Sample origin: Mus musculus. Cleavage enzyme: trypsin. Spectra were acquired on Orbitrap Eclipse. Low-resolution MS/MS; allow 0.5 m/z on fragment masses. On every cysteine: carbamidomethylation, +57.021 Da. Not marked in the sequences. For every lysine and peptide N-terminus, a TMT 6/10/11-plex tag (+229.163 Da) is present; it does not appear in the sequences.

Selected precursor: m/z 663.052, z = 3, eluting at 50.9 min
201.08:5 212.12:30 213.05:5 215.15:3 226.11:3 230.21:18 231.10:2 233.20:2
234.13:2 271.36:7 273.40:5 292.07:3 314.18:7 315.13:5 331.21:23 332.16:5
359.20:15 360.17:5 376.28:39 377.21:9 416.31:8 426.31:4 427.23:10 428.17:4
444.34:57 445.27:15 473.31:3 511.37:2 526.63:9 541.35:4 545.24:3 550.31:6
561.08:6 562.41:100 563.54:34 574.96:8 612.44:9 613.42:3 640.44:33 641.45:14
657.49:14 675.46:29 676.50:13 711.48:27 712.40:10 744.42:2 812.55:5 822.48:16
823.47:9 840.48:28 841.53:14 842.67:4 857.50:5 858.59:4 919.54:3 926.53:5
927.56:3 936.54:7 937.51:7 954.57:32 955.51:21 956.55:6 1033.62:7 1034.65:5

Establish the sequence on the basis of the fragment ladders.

The precursor has m/z 663.052 and charge 3+, which gives a neutral mass of 1986.134 Da.

y series read C-terminus first; origin at water plus a proton (19.018):
y1 376.28: +357.26 = K(+229.16)
y2 562.41: +186.13 = W
y3 675.46: +113.05 = L/I
y4 822.48: +147.02 = F
Subtracting the last y ion from MH+: 1164.66 = a stretch of undetermined residues

b series, N-terminal end first, starting from the mass of a proton (1.007):
b1 331.21: +330.20 = T with the terminal +229.16
b2 444.34: +113.13 = L/I
b3 541.35: +97.01 = P
b4 640.44: +99.09 = V
b5 711.48: +71.04 = A
b6 840.48: +129.00 = E
b7 954.57: +114.09 = N

Joining the ladders at b 954.57 and y 822.48: 211.10 = a gap, perhaps N + P

From these steps alone: TLPVAEN[211.10]FLWK. Leu and Ile weigh the same, so both are written L.

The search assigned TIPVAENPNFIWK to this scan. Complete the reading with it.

211.10 Da is PN, whose residues add up to 211.096.
Calculated mass 1986.134 Da; observed 1986.134 Da.

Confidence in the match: confident, 99%
Fragment annotation: [(331.21, "b1"), (359.20, "y1-NH3"), (360.17, "y1-NH3 iso1"), (376.28, "y1"), (377.21, "y1 iso1"), (416.31, "a2"), (426.31, "b2-H2O"), (444.34, "b2"), (445.27, "b2 iso1"), (526.63, "b8²⁺"), (541.35, "b3"), (562.41, "y2"), (563.54, "y2 iso1"), (612.44, "a4"), (640.44, "b4"), (641.45, "b4 iso1"), (675.46, "y3"), (676.50, "y3 iso1"), (711.48, "b5"), (712.40, "b5 iso1"), (822.48, "y4"), (823.47, "y4 iso1"), (840.48, "b6"), (841.53, "b6 iso1"), (919.54, "y5-NH3"), (954.57, "b7"), (955.51, "b7 iso1")]